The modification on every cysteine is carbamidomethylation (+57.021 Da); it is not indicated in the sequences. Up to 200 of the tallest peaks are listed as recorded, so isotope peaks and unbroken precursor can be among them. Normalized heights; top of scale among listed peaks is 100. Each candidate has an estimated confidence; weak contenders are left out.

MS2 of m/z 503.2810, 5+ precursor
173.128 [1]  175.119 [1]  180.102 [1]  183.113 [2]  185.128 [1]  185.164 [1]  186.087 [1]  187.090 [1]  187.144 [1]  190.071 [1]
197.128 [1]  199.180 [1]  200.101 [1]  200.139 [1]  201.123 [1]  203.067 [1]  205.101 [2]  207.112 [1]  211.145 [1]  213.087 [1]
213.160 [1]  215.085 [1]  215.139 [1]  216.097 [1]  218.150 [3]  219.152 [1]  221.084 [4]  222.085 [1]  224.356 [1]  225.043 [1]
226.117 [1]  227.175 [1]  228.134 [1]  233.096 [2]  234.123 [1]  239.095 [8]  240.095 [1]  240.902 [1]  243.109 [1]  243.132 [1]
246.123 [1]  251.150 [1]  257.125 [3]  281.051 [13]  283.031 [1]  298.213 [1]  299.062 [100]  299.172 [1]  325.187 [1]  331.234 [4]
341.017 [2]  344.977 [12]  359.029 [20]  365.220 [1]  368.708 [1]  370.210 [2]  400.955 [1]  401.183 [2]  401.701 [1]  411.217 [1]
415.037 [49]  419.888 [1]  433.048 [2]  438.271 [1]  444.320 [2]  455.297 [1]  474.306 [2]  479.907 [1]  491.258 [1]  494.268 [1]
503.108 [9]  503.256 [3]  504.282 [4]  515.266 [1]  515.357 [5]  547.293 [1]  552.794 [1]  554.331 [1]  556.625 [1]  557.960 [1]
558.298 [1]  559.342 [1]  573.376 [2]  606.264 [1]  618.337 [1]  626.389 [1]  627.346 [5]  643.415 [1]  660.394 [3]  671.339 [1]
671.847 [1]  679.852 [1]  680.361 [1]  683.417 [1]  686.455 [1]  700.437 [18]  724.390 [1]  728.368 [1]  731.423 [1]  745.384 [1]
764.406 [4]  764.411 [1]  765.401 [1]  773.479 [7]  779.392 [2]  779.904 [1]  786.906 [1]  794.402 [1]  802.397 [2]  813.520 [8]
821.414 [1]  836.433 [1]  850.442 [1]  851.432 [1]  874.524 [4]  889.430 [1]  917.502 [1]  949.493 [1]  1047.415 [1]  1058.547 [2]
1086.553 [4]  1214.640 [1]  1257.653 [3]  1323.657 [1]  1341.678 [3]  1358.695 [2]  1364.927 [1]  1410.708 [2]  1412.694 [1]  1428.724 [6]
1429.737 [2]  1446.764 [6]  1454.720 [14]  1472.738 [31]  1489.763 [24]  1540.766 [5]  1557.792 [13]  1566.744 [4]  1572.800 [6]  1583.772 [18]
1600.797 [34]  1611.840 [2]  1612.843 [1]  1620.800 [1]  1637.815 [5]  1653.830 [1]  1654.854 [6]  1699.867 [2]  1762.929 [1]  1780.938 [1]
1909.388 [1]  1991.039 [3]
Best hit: REDLLHGGAHK[+43.0058]TNQVLGQALLAK
Reliability: 0.85
PTMs: carbamylation on K11
Precursor mass error: +0.6 ppm
Share of listed intensity explained: 32%
Order taken from the database: R1-D3, G8-A9, A22-K23
What each peak is: 1600.80 [b14+] | 1472.74 [b13+] | 1583.77 [b14-NH3+] | 700.44 [y7+] | 1454.72 [b13-H2O+] | 813.52 [y8+] | 1572.80 [a14+] | 515.36 [y5+] | 627.35 [b5+] | 764.41 [b6+] | 331.23 [y3+] | 1086.55 [b10+] | 218.15 [y2+] | 1341.68 [b12-NH3+] | 1257.65 [b11+] | 257.13 [internal-GQA] | 444.32 [y4+] | 370.21 [internal-LGQA] | 1699.87 [b15+] | 401.18 [b3+] | 1058.55 [a10+] | 1358.70 [b12+] | 683.42 [y7-NH3+] | 299.17 [internal-LGQ] | 201.12 [y2-NH3+] | 411.22 [b7++] | 186.09 [internal-GGA] | 643.42 [y6+] | 298.21 [internal-ALL] | 626.39 [y6-NH3+] | 200.14 [y2-H2O+] | 419.89 [b11+++] | 671.34 [b12-NH3++] | 949.49 [b9+] | 679.85 [b12++] | 850.44 [b15++] | 219.15 [y2+ isotope] | 187.09 [internal-GGA isotope]

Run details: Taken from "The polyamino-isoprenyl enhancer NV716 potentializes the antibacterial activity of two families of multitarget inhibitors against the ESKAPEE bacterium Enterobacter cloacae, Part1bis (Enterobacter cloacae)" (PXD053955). The sample is from Enterobacter cloacae. Sample details: strain: ATCC 23355; material: cell lysate; extract: streptavidin enrichment of click-labelled proteins. The protease here was trypsin. Source instrument: Q Exactive Plus. The peak lists were processed by MaxQuant, which moves fragments of known charge to their 1+ m/z.